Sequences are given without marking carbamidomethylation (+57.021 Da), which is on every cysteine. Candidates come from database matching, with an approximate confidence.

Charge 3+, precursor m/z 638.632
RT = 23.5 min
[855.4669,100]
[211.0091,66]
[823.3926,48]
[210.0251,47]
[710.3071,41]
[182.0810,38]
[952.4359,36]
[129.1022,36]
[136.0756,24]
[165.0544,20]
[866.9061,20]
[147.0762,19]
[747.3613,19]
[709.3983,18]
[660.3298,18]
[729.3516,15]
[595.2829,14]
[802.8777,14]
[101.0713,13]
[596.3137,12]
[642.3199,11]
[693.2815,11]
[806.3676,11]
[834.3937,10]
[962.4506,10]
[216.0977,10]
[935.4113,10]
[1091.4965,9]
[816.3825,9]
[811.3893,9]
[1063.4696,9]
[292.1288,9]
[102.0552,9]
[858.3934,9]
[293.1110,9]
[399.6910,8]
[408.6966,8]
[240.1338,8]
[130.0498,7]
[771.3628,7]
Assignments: 182.0810 (y1 +Y), 595.2829 (y4 +REQ), 710.3071 (y5 +D), 823.3926 (y6 +L), 952.4359 (y7 +E), 660.3298 (b7), 747.3613 (b8 +S), 834.3937 (b9 +S), 962.4506 (b10 +Q), 1091.4965 (b11 +E), 802.8777 (b15 2+), 866.9061 (b16 2+ +Q), 292.1288 (y2-H2O), 293.1110 (y2-NH3), 693.2815 (y5-NH3), 806.3676 (y6-NH3), 935.4113 (y7-NH3), 1063.4696 (y8-NH3), 240.1338 (b2-NH3), 642.3199 (b7-H2O), 729.3516 (b8-H2O), 816.3825 (b9-H2O), 408.6966 (b9-H2O 2+), 858.3934 (b16-NH3 2+), 216.0977 (int. SQ), 101.0713 (Imm-Q), 102.0552 (Imm-E), 136.0756 (Imm-Y)
Suggested sequence: KQTTGSGSSQELDREQY - high
Modifications: none; Molecular formula: C77H124N24O33; Calculated mass: 1912.8763 Da; Share of listed intensity explained: 56%; Bonds covered: 9 of 16; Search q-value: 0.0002; Neutral mass: 1912.874 Da; Order not fixed by the main ion series: K1-G7, R14-E15

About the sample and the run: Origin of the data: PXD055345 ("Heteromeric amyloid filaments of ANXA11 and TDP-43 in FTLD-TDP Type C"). Sample organism: Homo sapiens. Enzymatic digestion was performed using chymotrypsin. Precursors were fragmented using HCD; instrument: Q Exactive Plus.